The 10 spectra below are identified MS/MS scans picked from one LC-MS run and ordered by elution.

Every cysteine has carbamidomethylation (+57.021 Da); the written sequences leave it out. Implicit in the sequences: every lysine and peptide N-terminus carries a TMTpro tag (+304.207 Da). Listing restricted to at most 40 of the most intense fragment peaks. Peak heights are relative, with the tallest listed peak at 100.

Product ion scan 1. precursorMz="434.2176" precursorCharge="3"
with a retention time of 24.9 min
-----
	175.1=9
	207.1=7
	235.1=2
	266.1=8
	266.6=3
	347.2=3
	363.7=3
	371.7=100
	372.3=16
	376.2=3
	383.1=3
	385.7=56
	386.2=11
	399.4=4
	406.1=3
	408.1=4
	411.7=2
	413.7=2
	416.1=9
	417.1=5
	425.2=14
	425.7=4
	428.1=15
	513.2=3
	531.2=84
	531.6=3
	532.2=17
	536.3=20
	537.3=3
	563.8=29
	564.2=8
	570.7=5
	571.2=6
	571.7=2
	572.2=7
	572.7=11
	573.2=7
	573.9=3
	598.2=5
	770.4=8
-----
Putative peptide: ACPHPSGDR, probability 0.99
Modifications: only the fixed ones | Calculated mass: 1299.6315 Da | Intensity explained: 49% | Residues the ladder does not order: P3-H4, P5-S6, G7-D8
Peak annotations:
531.2	y5
385.7	b4 2+
563.8	b8 2+
536.3	b2
425.2	b5-H2O 2+
416.1	y4-H2O
175.1	y1
266.1	y5 2+
770.4	b4
376.2	b1
383.1	y7 2+
537.3	b2 M+1
347.2	y3

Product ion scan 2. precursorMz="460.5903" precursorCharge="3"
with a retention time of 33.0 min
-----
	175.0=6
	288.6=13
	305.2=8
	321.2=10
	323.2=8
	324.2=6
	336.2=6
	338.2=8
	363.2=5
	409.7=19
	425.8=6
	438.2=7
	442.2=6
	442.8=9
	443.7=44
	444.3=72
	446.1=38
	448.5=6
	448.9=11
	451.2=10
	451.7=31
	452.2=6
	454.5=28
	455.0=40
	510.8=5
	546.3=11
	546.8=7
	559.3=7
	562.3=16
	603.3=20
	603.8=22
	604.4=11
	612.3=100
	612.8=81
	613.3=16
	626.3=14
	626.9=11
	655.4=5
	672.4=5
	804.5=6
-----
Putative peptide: RDLETTANR, probability 0.99
Modifications: only the fixed ones | Calculated mass: 1378.7489 Da | Intensity explained: 22% | Residues the ladder does not order: R1-D2, L3-E4
Peak annotations:
455.0	parent-H2O 3+
603.8	b8 2+
409.7	b4 2+
562.3	y5
288.6	b2 2+
546.3	b7 2+
451.2	b5-H2O 2+ or y8-H2O 2+
559.3	b2-NH3
804.5	y7
175.0	y1
510.8	b6 2+
672.4	b3-NH3

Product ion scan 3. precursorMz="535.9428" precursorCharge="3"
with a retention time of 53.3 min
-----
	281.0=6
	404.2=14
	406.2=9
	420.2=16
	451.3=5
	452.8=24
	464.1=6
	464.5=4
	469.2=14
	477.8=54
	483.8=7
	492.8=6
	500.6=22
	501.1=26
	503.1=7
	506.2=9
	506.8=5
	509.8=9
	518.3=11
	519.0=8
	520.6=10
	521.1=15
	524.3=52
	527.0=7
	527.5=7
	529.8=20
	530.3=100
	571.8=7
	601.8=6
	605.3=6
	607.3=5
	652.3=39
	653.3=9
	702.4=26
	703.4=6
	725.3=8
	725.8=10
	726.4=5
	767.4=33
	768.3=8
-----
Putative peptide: VPSNHDGMAAFR, probability 0.99
Modifications: only the fixed ones | Calculated mass: 1604.8054 Da | Intensity explained: 44% | Residues the ladder does not order: P2-S3, A10-R12
Peak annotations:
477.8	b6 2+
652.3	y6
767.4	y7
702.4	b4
452.8	y8 2+
420.2	b5 2+
404.2	b1
469.2	b6-NH3 2+ or b6-H2O 2+
653.3	y6 M+1
509.8	y9 2+
506.2	b7 2+
768.3	y7 M+1
571.8	b8 2+
464.1	y4
601.8	y11 2+
703.4	b4 M+1
607.3	b9 2+

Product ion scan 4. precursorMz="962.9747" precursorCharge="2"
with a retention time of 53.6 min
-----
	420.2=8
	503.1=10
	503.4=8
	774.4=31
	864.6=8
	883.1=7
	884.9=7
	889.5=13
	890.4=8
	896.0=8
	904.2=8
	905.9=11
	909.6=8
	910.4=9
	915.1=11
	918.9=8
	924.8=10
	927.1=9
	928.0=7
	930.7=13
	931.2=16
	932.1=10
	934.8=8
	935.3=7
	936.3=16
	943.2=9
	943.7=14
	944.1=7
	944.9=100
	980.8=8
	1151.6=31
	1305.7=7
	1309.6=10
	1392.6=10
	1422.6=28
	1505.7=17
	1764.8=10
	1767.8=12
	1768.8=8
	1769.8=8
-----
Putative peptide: DISGETEDSALPGSSR, probability 0.90
Modifications: only the fixed ones | Calculated mass: 1923.9346 Da | Intensity explained: 31% | Residues the ladder does not order: G4-D8, S9-A10, P12-R16
Peak annotations:
1151.6	b8
774.4	y8
1422.6	b11
1505.7	y15
889.5	y9 or b6-H2O
1392.6	y14
1309.6	b10
503.1	y5
420.2	b1
1305.7	y13

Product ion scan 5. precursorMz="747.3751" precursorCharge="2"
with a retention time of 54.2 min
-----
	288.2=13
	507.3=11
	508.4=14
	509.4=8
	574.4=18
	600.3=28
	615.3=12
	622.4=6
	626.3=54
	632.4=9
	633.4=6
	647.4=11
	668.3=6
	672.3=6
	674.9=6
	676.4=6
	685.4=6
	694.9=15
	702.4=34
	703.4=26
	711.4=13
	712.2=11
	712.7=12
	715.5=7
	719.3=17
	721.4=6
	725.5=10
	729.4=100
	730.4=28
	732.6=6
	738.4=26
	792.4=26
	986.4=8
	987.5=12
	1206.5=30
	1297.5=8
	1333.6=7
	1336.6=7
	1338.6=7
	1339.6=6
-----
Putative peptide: SDGLDSPDDLR, probability 0.90
Modifications: only the fixed ones | Calculated mass: 1492.7330 Da | Intensity explained: 27% | Residues the ladder does not order: S1-D2, G3-D5, P7-D9, L10-R11
Peak annotations:
702.4	y6
1206.5	b9
738.4	parent-H2O 2+
792.4	b5
288.2	y2
987.5	y9
615.3	y5
507.3	b2
685.4	y6-NH3

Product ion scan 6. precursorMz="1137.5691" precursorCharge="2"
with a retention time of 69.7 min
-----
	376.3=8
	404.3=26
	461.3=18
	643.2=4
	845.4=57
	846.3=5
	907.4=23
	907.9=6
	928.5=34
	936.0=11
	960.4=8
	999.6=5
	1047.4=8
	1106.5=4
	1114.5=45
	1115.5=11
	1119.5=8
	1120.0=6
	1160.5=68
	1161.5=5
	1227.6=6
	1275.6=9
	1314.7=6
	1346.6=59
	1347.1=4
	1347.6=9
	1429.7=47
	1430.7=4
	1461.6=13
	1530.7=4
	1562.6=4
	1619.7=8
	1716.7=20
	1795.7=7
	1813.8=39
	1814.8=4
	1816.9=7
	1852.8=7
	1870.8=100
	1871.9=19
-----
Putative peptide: VGPPGTDADLSDTTGQWPR, probability 0.99
Modifications: only the fixed ones | Calculated mass: 2273.1249 Da | Intensity explained: 95% | Residues the ladder does not order: G15-Q16, W17-R19
Peak annotations:
1870.8	y18
1160.5	y10
1346.6	y12
845.4	y7
1429.7	b12
1114.5	b9
1813.8	y17
928.5	b7
404.3	b1
907.4	y17 2+
1716.7	y16
1871.9	y18 M+1
461.3	b2
1461.6	y13
936.0	y18 2+
1115.5	b9 M+1
1275.6	y11
960.4	y8
1619.7	y15
1047.4	y9
376.3	a1
1852.8	y18-H2O
1816.9	b16
1795.7	y17-H2O
1314.7	b11
1227.6	b10
999.6	b8
846.3	y7 M+1
1161.5	y10 M+1
1562.6	y14
1530.7	b13
643.2	y5
1430.7	b12 M+1
1814.8	y17 M+1

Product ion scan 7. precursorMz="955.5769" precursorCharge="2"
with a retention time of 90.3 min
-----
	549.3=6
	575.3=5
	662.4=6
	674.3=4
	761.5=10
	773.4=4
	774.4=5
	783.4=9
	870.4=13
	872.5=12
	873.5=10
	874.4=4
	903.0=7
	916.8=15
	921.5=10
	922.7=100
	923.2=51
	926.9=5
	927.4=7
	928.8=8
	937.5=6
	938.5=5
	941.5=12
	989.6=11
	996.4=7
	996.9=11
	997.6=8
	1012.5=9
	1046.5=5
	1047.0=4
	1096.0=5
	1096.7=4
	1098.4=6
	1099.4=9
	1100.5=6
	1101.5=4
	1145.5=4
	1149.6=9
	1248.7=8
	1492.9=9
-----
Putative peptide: IMIVCPAGLTVK, probability 0.90
Modifications: only the fixed ones | Calculated mass: 1909.1390 Da | Intensity explained: 17% | Residues the ladder does not order: P6-K12
Peak annotations:
989.6	y7
921.5	b5
761.5	b4
1149.6	y8
1492.9	y11
1248.7	y9
549.3	b2
662.4	b3
575.3	y8 2+

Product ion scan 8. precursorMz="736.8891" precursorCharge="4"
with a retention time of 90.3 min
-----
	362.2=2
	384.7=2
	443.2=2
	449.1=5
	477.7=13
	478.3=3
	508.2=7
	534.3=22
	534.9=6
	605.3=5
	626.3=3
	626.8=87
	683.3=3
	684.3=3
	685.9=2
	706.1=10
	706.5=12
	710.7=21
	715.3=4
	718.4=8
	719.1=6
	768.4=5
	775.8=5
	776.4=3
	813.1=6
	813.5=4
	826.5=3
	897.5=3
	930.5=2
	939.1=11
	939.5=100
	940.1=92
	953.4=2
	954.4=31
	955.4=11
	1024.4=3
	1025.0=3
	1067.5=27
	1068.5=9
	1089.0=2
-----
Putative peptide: ENGYEGLPETDPDKLGIWFR, probability 0.90
Modifications: only the fixed ones | Calculated mass: 2943.5264 Da | Intensity explained: 62% | Residues the ladder does not order: E1-G3, P8-E9, P12-I17, W18-R20
Peak annotations:
939.5	y13 2+
626.8	y13 3+
954.4	b6
1067.5	b7
534.3	b7 2+
477.7	b6 2+
955.4	b6 M+1
1068.5	b7 M+1
718.4	y9 2+
508.2	y3
605.3	b3
768.4	b4
775.8	y10 2+
1024.4	y15 2+
826.5	y11 2+
897.5	b5
930.5	y13-H2O 2+

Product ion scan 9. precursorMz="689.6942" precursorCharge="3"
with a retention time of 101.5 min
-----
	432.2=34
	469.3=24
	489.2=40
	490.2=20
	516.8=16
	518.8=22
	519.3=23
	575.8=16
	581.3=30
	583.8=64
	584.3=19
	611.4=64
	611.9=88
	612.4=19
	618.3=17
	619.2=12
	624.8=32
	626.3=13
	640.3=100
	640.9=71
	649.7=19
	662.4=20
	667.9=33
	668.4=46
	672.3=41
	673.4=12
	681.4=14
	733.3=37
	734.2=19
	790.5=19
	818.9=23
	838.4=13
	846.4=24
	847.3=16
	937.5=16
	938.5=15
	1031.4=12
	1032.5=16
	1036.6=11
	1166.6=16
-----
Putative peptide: WTVFVVNALDEGPCR, probability 0.90
Modifications: only the fixed ones | Calculated mass: 2066.0580 Da | Intensity explained: 34% | Residues the ladder does not order: W1-F4, P13-R15
Peak annotations:
611.4	b8 2+
668.4	b9 2+
489.2	y4
733.3	y6
432.2	y3
846.4	y7
818.9	b12 2+
734.2	y6 M+1
618.3	y5
937.5	b5
847.3	y7 M+1
575.8	b7 2+
838.4	b4
1031.4	y9
1036.6	b6

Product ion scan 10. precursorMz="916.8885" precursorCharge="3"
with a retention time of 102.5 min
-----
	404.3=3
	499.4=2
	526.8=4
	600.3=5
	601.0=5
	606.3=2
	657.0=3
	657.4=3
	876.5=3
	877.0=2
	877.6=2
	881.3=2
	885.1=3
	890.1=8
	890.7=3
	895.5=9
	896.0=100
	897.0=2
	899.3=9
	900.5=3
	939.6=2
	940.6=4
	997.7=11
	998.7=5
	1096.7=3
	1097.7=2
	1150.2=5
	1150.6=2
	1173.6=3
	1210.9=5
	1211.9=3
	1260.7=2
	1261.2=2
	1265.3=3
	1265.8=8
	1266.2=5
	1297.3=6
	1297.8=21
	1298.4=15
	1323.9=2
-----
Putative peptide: VTTAM[Oxidation]DLFLLLNVGGKK, probability 0.90
Modifications: oxidation on M5 | Calculated mass: 2747.6441 Da | Intensity explained: 55% | Residues the ladder does not order: A4-D6, L7-F8, G15-K17
Peak annotations:
896.0	b14-H2O 2+
997.7	y4
1210.9	y6
998.7	y4 M+1
600.3	b8 2+
940.6	y3
657.0	b9 2+
1211.9	y6 M+1
404.3	b1
876.5	b13 2+
1096.7	y5
499.4	y4 2+
1323.9	y7
939.6	b6
1097.7	y5 M+1
606.3	b3

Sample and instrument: Taxon: Streptomyces formicae. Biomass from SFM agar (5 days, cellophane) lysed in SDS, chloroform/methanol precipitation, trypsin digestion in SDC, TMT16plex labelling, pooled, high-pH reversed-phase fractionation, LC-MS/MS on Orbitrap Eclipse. Recorded for this sample: material: whole-cell biomass; medium: SFM agar; time: 5 days growth. Enzymatic digestion was performed using trypsin. Mass spectrometer: Orbitrap Eclipse. Fragmentation method: CID. The fragment scans are low resolution (about ±0.5 m/z).